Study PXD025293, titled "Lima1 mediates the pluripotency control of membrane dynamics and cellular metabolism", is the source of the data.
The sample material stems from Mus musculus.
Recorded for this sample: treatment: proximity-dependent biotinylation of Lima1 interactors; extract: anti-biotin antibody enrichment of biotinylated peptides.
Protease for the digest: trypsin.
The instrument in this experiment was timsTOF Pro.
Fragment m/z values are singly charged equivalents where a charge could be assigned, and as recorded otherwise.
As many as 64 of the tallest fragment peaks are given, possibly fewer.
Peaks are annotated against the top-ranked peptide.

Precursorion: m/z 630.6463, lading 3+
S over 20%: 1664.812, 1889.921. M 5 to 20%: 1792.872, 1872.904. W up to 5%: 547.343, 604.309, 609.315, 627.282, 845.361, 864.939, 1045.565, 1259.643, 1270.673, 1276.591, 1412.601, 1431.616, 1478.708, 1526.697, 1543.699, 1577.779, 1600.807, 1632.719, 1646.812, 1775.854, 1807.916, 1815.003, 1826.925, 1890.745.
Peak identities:
547.343 y5+
1045.565 y9+
1478.708 y12+ +C[+57.0215]C[+57.0215]L
1577.779 y13+ +V
1664.812 y14+ +S
1792.872 y15+ +Q
845.361 b7+
1543.699 b13+
1600.807 y14-CH4SO+
1646.812 y14-H2O+
1775.854 y15-NH3+
1412.601 b12-H2O+
609.315 prec-CH4SO+++
1889.921 prec+
First choice: PQSVC[+57.0215]C[+57.0215]LHTM[+15.9949]LSLLSK
Confidence in the match: good, 90%
Mods: carbamidomethylation on C5, carbamidomethylation on C6 and oxidation on M10 | Elemental formula: C79H136N22O25S3 | Error: -2.0 ppm | Intensity explained: 82% | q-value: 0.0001 | Protein match: Rab3 GTPase-activating protein non-catalytic subunit (Rab3gap2, Q8BMG7) | Observed mass: 1888.917 Da | Order not shown by the fragments: C5-L7, H8-L11, S12-L13, L14-K16